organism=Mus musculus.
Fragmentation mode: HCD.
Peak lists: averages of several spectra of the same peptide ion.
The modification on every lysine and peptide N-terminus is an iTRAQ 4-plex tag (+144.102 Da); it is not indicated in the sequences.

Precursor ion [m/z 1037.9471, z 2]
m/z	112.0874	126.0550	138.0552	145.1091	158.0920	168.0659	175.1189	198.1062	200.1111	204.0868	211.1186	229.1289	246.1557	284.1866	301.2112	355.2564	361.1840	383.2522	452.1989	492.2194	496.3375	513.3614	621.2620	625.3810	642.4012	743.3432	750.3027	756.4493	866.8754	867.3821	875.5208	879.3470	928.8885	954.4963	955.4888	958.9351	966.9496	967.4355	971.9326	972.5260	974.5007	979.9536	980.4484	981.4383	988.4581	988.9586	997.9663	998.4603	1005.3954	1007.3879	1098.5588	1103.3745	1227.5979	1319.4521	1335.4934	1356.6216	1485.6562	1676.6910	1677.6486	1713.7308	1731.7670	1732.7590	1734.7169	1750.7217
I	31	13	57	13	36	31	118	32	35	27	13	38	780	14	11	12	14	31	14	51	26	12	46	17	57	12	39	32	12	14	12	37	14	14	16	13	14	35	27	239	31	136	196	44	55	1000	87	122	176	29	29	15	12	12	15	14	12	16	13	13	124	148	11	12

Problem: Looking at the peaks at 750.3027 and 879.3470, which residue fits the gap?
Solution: That is a gap of 129.0443, so it matches glutamate (E) (residue mass 129.0426).

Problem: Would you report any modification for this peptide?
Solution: Yes (phosphorylation on S9).

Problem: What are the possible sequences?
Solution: RVIENTDGS[Phospho]EEEMDAR
Match confidence: high, 99%

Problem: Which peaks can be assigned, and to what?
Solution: 112.09: Imm-R-NH3 | 145.11: cleaved tag | 158.09: y1-NH3 | 175.12: y1 | 229.13: y2-NH3 | 246.16: y2 | 301.21: b1 | 361.18: y3 | 383.25: b2-NH3 | 492.22: y4 | 496.34: b3-NH3 | 513.36: b3 | 621.26: y5 | 625.38: b4-NH3 | 642.40: b4 | 743.34: b12-H3PO4 2+ | 750.30: y6 | 756.45: b5 | 879.35: y7 | 954.50: b7-H2O | 955.49: b7-NH3 | 972.53: b7 | 988.96: prec-H3PO4 2+ | 1005.40: y9-H3PO4 | 1098.56: b9-H3PO4 | 1103.37: y9 | 1227.60: b10-H3PO4 | 1319.45: y11 | 1335.49: y12-H3PO4 | 1356.62: b11-H3PO4 | 1485.66: b12-H3PO4 | 1676.69: y15-H3PO4 | 1731.77: b14-H3PO4 | 1732.76: b14-H3PO4 iso1

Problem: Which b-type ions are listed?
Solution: b1, b3, b4, b5 and b7.

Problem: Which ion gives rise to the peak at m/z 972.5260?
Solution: The identity of the m/z 972.5260 peak is b7: the first 7 residues (RVIENTD), charge 1+.

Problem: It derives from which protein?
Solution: Myosin-11 (Myh11, O08638), residues 1946 to 1961.